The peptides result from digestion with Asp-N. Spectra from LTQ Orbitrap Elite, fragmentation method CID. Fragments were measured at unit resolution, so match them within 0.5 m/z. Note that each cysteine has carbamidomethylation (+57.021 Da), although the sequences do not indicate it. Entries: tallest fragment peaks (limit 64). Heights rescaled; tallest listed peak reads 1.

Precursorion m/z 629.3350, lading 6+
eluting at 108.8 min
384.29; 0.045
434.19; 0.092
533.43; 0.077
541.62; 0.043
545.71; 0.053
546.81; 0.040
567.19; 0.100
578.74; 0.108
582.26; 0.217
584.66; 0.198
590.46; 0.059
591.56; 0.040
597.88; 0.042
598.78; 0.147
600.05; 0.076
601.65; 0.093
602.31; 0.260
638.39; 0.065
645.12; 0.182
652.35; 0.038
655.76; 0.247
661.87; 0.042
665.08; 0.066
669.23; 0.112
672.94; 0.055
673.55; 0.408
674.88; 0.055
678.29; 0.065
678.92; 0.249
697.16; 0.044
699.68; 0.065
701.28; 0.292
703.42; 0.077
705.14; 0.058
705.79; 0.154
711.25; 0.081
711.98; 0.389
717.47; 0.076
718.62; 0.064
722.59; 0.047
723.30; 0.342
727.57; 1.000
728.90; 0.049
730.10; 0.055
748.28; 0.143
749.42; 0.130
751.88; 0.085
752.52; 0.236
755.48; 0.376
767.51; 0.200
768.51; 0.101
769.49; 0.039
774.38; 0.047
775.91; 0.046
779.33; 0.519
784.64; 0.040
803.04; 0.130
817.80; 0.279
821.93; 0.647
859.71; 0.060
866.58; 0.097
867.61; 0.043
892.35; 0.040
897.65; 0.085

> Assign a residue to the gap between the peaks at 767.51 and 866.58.
Subtraction gives 99.07, which matches the residue mass of valine (V) (99.07).

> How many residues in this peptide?
35 residues long.

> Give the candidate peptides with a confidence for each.
DPKILAEVSENLGAAMVGRSVSSLEEKEKLATRGW
Reliability: secure, 99%
Competing matches: nothing close

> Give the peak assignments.
703.42: y6; 821.93: y23^3; 567.19: b5; 638.39: b6; 767.51: b7; 866.58: b8; 598.78: b11^2; 768.51: b7 M+1; 867.61: b8 M+1

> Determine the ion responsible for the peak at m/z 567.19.
Ion: b5. m/z: 567.19. Corresponds to the first 5 residues (DPKIL), charge 1+.